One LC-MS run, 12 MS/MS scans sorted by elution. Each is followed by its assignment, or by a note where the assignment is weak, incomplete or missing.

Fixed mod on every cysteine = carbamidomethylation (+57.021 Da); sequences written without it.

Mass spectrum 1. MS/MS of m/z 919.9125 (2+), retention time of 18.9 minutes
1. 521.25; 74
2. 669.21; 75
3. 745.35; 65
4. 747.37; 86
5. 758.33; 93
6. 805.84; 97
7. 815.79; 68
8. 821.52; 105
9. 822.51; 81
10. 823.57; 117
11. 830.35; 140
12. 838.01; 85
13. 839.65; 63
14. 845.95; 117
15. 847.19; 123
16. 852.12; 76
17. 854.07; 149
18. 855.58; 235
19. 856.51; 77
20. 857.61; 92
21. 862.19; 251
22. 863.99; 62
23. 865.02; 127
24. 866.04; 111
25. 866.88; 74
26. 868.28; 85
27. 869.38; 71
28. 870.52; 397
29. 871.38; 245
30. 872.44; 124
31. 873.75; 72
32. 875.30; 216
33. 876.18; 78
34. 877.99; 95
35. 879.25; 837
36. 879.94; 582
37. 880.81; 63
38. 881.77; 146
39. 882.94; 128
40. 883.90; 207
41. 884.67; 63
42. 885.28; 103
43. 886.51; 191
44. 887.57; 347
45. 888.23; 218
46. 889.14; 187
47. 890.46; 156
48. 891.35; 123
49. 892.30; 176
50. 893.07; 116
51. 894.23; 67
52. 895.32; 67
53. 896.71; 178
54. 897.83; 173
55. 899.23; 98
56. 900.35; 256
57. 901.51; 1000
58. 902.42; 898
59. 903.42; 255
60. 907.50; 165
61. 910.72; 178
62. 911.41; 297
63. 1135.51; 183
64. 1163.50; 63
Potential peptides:
#1 QNNFTVASM[Oxidation]HGDM[Oxidation]VQK (strong)
Precursor error: +0.9 ppm
Bonds covered: 3 of 15
Measured neutral mass: 1837.810 Da
What each peak is: 521.25 is y4, 747.37 is a7, 758.33 is b7-NH3, 830.35 is y7, 1135.51 is y10

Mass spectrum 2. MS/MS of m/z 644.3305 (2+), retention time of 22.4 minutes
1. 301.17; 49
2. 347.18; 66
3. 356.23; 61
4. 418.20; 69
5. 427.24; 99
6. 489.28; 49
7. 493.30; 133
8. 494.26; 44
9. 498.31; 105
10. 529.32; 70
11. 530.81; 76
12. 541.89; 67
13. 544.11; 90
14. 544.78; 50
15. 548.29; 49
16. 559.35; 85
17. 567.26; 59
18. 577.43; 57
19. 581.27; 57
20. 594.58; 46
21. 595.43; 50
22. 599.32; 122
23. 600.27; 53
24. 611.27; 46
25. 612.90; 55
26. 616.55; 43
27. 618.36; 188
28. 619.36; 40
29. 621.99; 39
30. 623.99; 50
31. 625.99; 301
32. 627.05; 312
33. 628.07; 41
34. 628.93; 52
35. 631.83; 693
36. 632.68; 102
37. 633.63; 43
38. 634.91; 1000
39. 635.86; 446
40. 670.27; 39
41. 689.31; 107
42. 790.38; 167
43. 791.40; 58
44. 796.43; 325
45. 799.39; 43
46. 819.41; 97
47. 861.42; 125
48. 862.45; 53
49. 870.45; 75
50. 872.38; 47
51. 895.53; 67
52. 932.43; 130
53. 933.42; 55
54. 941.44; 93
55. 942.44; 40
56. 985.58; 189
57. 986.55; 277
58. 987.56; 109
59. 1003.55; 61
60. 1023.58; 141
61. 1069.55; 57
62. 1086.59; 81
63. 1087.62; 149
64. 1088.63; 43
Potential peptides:
#1 AAAAAAATAEAAAEK (very strong)
Precursor error: -0.2 ppm
Bonds covered: 9 of 14
Measured neutral mass: 1286.646 Da
What each peak is: 347.18 is y3, 356.23 is b5, 418.20 is y4, 427.24 is b6, 489.28 is y5, 493.30 is y11-H2O(2+), 498.31 is b7, 581.27 is b8-H2O, 599.32 is b8, 618.36 is y6, 619.36 is y6+i, 634.91 is parent-H2O(2+), 670.27 is b9, 689.31 is y7, 790.38 is y8, 791.40 is y8+i, 799.39 is b10, 861.42 is y9, 862.45 is y9+i, 870.45 is b11, 932.43 is y10, 933.42 is y10+i, 941.44 is b12, 942.44 is b12+i, 985.58 is y11-H2O, 986.55 is y11-NH3, 987.56 is y11-NH3+i, 1003.55 is y11

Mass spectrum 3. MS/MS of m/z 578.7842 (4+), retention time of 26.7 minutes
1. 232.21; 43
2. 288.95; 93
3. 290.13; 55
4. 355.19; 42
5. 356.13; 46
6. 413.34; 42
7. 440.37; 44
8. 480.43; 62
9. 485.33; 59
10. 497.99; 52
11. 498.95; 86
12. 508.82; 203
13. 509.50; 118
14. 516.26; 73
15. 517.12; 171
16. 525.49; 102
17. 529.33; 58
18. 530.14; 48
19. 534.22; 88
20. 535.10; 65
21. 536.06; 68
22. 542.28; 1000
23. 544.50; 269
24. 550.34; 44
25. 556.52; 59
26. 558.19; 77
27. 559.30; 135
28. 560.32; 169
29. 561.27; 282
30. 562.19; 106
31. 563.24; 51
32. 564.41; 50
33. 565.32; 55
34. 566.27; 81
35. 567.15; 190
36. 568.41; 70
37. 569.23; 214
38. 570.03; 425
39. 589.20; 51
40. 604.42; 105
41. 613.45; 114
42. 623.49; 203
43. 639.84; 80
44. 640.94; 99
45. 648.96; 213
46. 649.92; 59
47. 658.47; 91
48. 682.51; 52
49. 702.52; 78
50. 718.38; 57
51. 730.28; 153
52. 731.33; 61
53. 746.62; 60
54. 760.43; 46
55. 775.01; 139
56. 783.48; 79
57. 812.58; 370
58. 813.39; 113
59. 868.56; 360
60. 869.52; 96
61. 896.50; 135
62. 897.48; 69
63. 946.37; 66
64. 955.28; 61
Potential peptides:
#1 AVHSGADLSASASAAGNRIPGSCR (strong)
Precursor error: -0.5 ppm
Bonds covered: 7 of 23
Measured neutral mass: 2311.108 Da
What each peak is: 288.95 is y5(2+), 498.95 is b11(2+), 508.82 is y9(2+), 525.49 is b12-H2O(2+), 534.22 is b12(2+), 542.28 is b18(3+), 544.50 is y10(2+), 558.19 is y5-H2O, 559.30 is y17(3+) or y5-NH3, 604.42 is b14-H2O(2+), 613.45 is b14(2+), 623.49 is y12(2+), 648.96 is b15(2+), 702.52 is y14(2+), 812.58 is b18(2+), 868.56 is b19(2+)

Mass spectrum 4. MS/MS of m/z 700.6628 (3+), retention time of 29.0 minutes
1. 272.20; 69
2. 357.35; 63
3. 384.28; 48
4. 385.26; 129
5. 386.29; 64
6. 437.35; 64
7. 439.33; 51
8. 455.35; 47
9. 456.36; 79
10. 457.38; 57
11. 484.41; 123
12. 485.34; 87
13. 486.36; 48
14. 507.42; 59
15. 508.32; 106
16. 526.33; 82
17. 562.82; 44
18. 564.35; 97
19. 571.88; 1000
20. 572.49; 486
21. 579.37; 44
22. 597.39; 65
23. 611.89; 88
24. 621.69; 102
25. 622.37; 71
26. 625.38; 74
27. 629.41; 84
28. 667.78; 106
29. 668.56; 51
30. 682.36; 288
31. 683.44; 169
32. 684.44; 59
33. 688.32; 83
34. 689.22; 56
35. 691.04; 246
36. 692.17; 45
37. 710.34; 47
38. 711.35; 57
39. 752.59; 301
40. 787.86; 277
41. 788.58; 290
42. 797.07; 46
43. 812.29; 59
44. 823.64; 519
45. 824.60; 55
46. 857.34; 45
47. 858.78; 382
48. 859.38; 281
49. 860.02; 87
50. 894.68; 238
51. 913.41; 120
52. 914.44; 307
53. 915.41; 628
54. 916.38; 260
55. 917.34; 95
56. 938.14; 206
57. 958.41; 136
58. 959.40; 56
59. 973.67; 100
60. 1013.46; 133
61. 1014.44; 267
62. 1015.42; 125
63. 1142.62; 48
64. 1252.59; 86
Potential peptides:
#1 GPASAAAADMDPPSTVASGDRR (strong)
Precursor error: -1.7 ppm
Bonds covered: 9 of 21
Measured neutral mass: 2098.967 Da
What each peak is: 384.28 is b5, 437.35 is b6-H2O, 455.35 is b6, 508.32 is b7-H2O, 526.33 is b7, 562.82 is y11-H2O(2+), 571.88 is y11(2+), 579.37 is b8-H2O, 597.39 is b8, 629.41 is y12(2+), 711.35 is b16-H2O(2+), 752.59 is y14(2+), 787.86 is y15(2+), 823.64 is y16(2+), 858.78 is y17(2+), 894.68 is y18(2+), 938.14 is y19(2+), 958.41 is b11, 959.40 is b11+i, 973.67 is y20(2+), 1142.62 is y11

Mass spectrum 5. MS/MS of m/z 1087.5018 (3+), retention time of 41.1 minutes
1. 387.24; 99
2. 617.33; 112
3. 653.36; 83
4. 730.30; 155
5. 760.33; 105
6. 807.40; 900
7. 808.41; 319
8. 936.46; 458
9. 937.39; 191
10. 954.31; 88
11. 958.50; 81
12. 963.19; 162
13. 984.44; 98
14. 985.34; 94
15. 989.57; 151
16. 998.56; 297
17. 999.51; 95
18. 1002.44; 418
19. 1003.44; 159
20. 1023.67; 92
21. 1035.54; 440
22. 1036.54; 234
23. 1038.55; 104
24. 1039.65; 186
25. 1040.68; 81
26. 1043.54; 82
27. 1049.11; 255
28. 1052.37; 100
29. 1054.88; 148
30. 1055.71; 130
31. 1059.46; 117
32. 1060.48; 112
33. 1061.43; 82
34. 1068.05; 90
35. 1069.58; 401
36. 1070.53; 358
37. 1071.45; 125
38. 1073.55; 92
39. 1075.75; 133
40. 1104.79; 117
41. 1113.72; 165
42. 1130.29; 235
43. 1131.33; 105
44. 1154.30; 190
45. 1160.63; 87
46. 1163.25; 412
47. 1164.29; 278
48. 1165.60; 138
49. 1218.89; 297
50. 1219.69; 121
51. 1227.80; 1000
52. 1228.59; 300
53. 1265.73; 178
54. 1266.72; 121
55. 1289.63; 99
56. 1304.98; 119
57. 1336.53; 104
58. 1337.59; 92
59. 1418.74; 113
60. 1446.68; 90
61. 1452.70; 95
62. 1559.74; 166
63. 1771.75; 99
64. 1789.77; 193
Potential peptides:
#1 EREDEQGSAPPEADAAAEAATEVEPGPGPSPAK (strong)
Precursor error: +2.5 ppm
Bonds covered: 9 of 32
Measured neutral mass: 3259.484 Da
What each peak is: 387.24 is a3, 653.36 is y7, 807.40 is y9, 808.41 is y9+i, 936.46 is y10, 937.39 is y10+i, 963.19 is b19(2+), 984.44 is b9-H2O, 989.57 is b20-H2O(2+), 998.56 is b20(2+), 1002.44 is b9, 1003.44 is b9+i, 1035.54 is y11, 1036.54 is y11+i, 1049.11 is b21(2+), 1113.72 is b22(2+), 1130.29 is y24(2+), 1163.25 is b23(2+), 1165.60 is y25(2+), 1227.80 is b24(2+), 1265.73 is y13, 1266.72 is y13+i, 1304.98 is b26(2+), 1336.53 is y14, 1337.59 is y14+i

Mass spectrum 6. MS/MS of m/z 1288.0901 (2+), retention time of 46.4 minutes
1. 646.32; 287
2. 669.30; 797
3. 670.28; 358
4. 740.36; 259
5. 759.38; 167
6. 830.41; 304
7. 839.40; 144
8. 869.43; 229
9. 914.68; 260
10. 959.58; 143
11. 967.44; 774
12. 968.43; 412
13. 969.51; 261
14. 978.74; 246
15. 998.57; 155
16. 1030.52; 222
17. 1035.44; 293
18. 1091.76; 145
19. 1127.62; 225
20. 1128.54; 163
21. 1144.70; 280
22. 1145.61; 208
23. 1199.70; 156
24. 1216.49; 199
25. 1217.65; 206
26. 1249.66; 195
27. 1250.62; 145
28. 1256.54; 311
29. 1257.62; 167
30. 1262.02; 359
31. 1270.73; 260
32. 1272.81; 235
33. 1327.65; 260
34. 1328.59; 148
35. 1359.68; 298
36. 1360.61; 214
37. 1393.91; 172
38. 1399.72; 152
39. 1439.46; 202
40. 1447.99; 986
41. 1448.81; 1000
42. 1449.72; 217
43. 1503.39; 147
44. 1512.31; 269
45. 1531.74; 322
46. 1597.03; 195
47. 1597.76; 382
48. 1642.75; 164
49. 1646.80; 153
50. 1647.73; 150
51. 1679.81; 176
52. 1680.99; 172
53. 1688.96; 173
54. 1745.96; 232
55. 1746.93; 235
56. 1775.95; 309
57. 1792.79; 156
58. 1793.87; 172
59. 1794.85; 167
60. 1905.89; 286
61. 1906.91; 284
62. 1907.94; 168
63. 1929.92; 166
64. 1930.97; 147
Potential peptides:
#1 GVQATITEEDGDSGANAEALAEAEAR (very strong)
Precursor error: -1.0 ppm
Bonds covered: 10 of 25
Measured neutral mass: 2574.166 Da
What each peak is: 646.32 is y6, 759.38 is y7, 830.41 is y8, 959.58 is y9, 1030.52 is y10, 1127.62 is y11-NH3, 1128.54 is y11-NH3+i, 1144.70 is y11, 1145.61 is y11+i, 1216.49 is b12, 1359.68 is y14, 1531.74 is y16, 1646.80 is y17, 1647.73 is y17+i, 1775.95 is y18, 1929.92 is b20, 1930.97 is b20+i

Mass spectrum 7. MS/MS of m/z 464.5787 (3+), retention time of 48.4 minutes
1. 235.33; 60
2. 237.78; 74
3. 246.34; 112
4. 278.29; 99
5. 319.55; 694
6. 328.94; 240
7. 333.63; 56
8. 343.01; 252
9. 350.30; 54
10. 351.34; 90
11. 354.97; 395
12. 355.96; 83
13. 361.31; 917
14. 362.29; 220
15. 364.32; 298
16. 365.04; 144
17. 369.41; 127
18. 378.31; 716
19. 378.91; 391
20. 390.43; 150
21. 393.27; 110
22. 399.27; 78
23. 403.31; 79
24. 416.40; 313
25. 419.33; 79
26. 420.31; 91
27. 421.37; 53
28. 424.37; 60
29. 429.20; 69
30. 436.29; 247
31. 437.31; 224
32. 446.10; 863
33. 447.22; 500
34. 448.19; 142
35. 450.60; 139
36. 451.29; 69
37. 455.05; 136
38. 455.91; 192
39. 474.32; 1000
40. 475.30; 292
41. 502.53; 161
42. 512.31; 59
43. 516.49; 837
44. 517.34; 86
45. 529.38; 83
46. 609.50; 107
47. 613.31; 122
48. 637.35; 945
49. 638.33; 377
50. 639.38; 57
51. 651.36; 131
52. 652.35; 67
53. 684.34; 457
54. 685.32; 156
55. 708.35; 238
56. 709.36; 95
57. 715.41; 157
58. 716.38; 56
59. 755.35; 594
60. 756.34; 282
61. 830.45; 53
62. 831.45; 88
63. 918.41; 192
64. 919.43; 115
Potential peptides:
#1 GIHSAFAAYLWR (very strong)
Precursor error: -0.2 ppm
Bonds covered: 6 of 11
Measured neutral mass: 1390.714 Da
What each peak is: 237.78 is y3(2+), 333.63 is b7-H2O(2+), 343.01 is b7(2+), 354.97 is y5(2+), 361.31 is y2, 362.29 is y2+i, 369.41 is b8-H2O(2+), 378.31 is b8(2+), 390.43 is y6(2+), 474.32 is y3, 475.30 is y3+i, 516.49 is b10(2+), 609.50 is b11(2+), 613.31 is b6, 637.35 is y4, 638.33 is y4+i, 684.34 is b7, 685.32 is b7+i, 708.35 is y5, 709.36 is y5+i, 755.35 is b8, 756.34 is b8+i, 918.41 is b9, 919.43 is b9+i

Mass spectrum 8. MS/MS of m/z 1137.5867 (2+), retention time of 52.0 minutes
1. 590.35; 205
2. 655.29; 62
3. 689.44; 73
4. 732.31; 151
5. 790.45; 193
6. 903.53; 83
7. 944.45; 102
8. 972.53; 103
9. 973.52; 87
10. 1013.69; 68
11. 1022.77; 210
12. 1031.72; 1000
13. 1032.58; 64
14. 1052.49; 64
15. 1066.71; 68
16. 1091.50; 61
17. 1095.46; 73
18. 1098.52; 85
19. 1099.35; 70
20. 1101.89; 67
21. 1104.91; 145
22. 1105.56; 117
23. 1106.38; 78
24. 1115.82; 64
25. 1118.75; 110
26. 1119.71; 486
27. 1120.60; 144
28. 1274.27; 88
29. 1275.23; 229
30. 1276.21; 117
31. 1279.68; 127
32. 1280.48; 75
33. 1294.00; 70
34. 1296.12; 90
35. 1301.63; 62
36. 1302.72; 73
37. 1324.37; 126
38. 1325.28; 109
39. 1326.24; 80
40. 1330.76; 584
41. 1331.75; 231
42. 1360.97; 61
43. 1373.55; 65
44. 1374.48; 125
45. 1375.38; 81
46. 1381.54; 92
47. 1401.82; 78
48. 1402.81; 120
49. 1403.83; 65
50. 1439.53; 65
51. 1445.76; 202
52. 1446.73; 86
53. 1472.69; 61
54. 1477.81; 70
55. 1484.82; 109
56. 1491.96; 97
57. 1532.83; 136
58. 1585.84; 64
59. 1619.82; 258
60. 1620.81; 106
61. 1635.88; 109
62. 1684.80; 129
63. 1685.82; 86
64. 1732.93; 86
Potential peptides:
#1 LVPTMLSSDPTNDITVGSASLR (strong)
Precursor error: +0.7 ppm
Bonds covered: 10 of 21
Measured neutral mass: 2273.159 Da
What each peak is: 590.35 is y6, 655.29 is b6, 689.44 is y7, 790.45 is y8, 903.53 is y9, 944.45 is b9, 1013.69 is a10, 1031.72 is y20(2+), 1330.76 is y13, 1331.75 is y13+i, 1445.76 is y14, 1446.73 is y14+i, 1484.82 is b14, 1532.83 is y15, 1585.84 is b15, 1619.82 is y16, 1620.81 is y16+i, 1684.80 is b16, 1685.82 is b16+i, 1732.93 is y17

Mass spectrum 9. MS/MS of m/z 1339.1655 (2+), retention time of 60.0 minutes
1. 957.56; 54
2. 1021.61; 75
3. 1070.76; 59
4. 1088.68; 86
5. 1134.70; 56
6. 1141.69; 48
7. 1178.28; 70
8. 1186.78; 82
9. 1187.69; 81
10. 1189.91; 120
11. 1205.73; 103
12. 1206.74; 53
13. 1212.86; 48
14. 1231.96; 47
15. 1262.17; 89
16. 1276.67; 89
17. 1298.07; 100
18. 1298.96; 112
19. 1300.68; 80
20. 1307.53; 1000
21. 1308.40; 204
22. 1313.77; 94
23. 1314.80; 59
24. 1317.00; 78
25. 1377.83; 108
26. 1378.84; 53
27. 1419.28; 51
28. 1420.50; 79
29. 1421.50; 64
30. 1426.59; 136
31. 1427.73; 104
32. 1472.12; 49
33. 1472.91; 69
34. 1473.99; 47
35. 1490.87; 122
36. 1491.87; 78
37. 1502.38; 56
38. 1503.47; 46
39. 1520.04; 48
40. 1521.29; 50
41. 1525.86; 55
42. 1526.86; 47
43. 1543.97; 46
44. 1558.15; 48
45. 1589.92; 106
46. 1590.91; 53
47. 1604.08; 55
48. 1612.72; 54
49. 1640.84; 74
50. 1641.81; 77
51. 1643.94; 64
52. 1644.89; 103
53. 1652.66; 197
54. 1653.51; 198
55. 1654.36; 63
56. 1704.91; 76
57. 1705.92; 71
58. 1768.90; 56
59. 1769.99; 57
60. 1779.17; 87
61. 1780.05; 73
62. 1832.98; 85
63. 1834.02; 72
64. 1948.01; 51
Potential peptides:
#1 ALDSETLDKDVLTAALAELEAEM[Oxidation]GR (strong)
Precursor error: +0.0 ppm
Bonds covered: 11 of 24
Measured neutral mass: 2676.316 Da
What each peak is: 1021.61 is y9, 1088.68 is b10, 1134.70 is y10, 1189.91 is y22(2+), 1205.73 is y11, 1206.74 is y11+i, 1276.67 is y12, 1300.68 is b12, 1377.83 is y13, 1378.84 is y13+i, 1490.87 is y14, 1491.87 is y14+i, 1525.86 is b15-H2O, 1543.97 is b15, 1589.92 is y15, 1590.91 is y15+i, 1704.91 is y16, 1705.92 is y16+i, 1832.98 is y17, 1834.02 is y17+i, 1948.01 is y18

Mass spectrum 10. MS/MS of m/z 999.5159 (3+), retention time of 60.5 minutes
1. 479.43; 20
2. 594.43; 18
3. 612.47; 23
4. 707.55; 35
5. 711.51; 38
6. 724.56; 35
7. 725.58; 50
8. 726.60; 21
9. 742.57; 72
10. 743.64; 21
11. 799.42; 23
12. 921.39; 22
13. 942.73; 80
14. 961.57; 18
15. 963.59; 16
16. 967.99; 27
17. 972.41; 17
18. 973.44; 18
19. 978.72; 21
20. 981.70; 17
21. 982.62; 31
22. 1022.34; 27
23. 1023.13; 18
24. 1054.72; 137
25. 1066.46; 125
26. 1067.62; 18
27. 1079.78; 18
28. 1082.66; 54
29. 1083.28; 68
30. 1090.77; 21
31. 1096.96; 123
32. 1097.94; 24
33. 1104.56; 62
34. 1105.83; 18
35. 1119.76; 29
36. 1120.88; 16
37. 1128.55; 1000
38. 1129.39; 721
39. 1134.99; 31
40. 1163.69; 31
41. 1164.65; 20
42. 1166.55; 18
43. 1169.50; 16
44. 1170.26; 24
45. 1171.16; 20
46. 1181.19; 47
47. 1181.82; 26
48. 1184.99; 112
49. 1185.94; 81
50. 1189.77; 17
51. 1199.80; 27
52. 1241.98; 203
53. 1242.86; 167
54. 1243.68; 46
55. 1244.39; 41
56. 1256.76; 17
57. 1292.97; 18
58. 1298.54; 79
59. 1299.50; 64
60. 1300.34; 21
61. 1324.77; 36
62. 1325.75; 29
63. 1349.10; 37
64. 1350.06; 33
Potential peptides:
#1 AGATTLNIPDTTGWCLPHEFGELIAAIK (strong)
Precursor error: +4.8 ppm
Bonds covered: 4 of 27
Measured neutral mass: 2995.526 Da
What each peak is: 742.57 is b8, 743.64 is b8+i, 799.42 is y14(2+), 1090.77 is y10, 1128.55 is y20(2+), 1184.99 is b22(2+) or y21(2+), 1241.98 is y22(2+) or b23(2+), 1324.77 is y12, 1325.75 is y12+i

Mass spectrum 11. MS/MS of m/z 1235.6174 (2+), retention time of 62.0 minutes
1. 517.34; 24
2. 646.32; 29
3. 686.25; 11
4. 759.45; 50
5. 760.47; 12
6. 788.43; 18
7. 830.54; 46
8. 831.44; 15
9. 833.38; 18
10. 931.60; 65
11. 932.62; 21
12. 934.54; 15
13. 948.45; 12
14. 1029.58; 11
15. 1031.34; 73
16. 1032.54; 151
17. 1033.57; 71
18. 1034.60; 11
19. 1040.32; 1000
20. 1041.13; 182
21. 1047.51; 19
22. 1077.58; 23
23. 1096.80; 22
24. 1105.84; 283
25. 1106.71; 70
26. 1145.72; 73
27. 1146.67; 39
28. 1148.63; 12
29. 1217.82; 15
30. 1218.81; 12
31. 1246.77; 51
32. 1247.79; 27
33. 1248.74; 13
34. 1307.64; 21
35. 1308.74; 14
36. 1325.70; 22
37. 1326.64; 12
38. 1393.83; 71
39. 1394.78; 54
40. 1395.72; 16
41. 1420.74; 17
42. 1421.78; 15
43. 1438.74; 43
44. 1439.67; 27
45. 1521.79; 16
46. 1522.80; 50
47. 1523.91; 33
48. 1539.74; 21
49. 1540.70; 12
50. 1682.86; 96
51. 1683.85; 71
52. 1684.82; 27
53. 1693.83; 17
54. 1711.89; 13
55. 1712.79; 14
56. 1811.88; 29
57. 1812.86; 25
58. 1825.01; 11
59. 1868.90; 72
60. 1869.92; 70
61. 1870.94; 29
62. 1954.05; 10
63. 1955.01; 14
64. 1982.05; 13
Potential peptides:
#1 FLMPLGECEFTLTTALEELQK (very strong)
Precursor error: +1.3 ppm
Bonds covered: 15 of 20
Measured neutral mass: 2469.220 Da
What each peak is: 517.34 is y4, 646.32 is y5, 759.45 is y6, 788.43 is b7, 830.54 is y7, 831.44 is y7+i, 931.60 is y8, 932.62 is y8+i, 948.45 is b8, 1032.54 is y9, 1033.57 is y9+i, 1040.32 is y18(2+), 1077.58 is b9, 1105.84 is y19(2+), 1145.72 is y10, 1146.67 is y10+i, 1246.77 is y11, 1247.79 is y11+i, 1307.64 is b11-H2O, 1308.74 is b11-H2O+i, 1325.70 is b11, 1326.64 is b11+i, 1393.83 is y12, 1394.78 is y12+i, 1420.74 is b12-H2O, 1421.78 is b12-H2O+i, 1438.74 is b12, 1439.67 is b12+i, 1522.80 is y13, 1523.91 is y13+i, 1539.74 is b13, 1540.70 is b13+i, 1682.86 is y14, 1693.83 is b15-H2O, 1811.88 is y15, 1812.86 is y15+i, 1868.90 is y16, 1869.92 is y16+i

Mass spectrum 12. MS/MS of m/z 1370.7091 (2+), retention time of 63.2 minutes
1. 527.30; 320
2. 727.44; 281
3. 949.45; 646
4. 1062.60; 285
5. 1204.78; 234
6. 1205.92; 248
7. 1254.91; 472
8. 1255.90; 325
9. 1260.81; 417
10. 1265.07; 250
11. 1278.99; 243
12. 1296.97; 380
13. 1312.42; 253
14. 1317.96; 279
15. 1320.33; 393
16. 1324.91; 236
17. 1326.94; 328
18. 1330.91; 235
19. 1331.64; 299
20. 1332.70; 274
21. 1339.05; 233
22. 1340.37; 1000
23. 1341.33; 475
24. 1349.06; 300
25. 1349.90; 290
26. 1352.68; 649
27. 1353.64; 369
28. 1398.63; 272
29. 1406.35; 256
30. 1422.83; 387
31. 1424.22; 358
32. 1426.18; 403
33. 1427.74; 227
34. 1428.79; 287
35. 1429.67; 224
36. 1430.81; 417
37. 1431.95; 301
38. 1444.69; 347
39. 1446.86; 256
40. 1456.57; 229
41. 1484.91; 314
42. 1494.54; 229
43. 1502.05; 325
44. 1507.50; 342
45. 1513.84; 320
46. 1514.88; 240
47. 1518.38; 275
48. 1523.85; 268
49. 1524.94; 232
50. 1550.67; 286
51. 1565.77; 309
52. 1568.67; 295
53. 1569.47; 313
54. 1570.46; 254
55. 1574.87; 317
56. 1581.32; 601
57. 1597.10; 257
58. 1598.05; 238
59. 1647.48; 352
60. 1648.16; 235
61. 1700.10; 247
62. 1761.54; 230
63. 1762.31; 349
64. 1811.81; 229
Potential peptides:
#1 VQITVDVFAMAM[Oxidation]QYTDLASLAAIPR (weak)
#2 DPNAPKKPLTSFMYFSNAIRESVK (very weak)
Measured neutral mass: 2739.404 Da
What each peak is under the best match: 527.30 is y5, 727.44 is y7, 1565.77 is y14, 1811.81 is b16-H2O

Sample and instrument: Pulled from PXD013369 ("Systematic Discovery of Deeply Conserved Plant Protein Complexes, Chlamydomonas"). Material from Chlamydomonas reinhardtii was analysed. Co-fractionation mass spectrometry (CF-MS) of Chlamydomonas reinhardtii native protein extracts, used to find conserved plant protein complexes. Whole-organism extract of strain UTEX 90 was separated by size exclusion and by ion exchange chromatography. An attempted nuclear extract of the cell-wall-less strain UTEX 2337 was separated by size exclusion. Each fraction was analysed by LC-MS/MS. Sample conditions: run type: fraction series; material: whole cells; fraction: 50. The sample was digested using trypsin. Acquired with CID fragmentation. The fragment scans are low resolution (about ±0.5 m/z).